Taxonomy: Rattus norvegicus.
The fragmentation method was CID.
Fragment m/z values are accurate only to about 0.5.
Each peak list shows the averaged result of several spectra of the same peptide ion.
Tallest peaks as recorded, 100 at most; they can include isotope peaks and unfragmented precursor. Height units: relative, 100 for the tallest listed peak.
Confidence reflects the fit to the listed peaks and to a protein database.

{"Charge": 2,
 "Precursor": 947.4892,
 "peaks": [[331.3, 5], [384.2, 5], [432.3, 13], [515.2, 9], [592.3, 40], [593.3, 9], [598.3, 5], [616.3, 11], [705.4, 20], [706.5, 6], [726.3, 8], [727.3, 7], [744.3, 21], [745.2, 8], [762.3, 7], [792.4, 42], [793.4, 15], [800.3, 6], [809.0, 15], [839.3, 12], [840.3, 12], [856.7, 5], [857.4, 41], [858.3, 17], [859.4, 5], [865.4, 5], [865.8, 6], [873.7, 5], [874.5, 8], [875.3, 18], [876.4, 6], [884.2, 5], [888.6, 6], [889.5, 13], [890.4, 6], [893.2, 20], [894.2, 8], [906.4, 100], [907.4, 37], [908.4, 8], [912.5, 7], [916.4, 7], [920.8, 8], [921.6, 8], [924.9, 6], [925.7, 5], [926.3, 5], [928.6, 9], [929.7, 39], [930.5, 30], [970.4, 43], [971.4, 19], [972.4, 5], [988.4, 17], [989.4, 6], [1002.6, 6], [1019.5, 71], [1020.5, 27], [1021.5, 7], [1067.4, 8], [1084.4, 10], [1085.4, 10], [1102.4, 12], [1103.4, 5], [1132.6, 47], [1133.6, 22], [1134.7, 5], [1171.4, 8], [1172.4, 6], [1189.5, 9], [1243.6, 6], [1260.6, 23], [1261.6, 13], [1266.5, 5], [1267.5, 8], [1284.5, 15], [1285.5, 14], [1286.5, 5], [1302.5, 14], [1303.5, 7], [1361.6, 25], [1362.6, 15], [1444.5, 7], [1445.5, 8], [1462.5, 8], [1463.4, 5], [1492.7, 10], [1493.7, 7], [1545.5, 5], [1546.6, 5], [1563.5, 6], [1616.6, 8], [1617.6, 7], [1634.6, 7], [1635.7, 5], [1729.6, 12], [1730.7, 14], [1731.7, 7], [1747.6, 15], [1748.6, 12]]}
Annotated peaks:
mz,ion
906.4,y8
1019.5,y9
970.4,b9-H2O
857.4,b8-H2O
592.3,y5
907.4,y8 13C
1020.5,y9 13C
1361.6,a13
705.4,y6
875.3,b8
988.4,b9
1284.5,b12-H2O
809.0,y15++
1285.5,b12-H2O 13C
1302.5,b12
1189.5,b11
593.3,y5 13C
1303.5,b12 13C
876.4,b8 13C
989.4,b9 13C
706.5,y6 13C
1546.6,b15-NH3
331.3,y2
Suggested sequence: YNGGVMRPLSNLSSSRR
Probability: 90%
Calculated monoisotopic mass: 1892.9639 Da
Source protein: Small conductance calcium-activated potassium channel protein 2 (Kcnn2, P70604)
Residues: 6-22
Taxon: Rattus norvegicus